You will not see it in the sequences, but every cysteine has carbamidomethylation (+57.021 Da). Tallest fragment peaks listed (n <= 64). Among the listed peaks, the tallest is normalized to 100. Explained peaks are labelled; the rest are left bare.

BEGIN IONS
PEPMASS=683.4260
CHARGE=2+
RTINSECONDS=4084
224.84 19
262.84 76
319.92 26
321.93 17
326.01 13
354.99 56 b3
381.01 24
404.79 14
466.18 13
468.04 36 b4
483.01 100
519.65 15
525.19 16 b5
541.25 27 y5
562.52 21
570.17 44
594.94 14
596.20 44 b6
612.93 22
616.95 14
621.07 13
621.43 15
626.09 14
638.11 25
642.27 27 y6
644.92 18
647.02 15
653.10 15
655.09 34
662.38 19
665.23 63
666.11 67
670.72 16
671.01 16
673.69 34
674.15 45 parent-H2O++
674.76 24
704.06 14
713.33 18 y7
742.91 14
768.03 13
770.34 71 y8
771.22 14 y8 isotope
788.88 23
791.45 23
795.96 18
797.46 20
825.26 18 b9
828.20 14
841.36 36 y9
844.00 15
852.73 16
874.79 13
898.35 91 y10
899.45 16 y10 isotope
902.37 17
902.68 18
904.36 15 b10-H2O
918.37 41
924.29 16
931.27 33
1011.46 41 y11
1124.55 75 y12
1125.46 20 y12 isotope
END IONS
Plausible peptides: {"IQILGAGATPVVVK": "99%"}
Formula: C63H112N16O17 | Theoretical neutral mass: 1364.8391 Da | Error: -1.2 ppm

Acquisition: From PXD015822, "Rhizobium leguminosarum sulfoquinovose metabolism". This sample is of Rhizobium cf. leguminosarum origin. Recorded for this sample: material: whole cell lysate; treatment: sulfoquinovose. Digestion protease: trypsin. MS/MS on LTQ Orbitrap Elite, fragmentation by CID. Fragment m/z values are accurate only to about 0.5.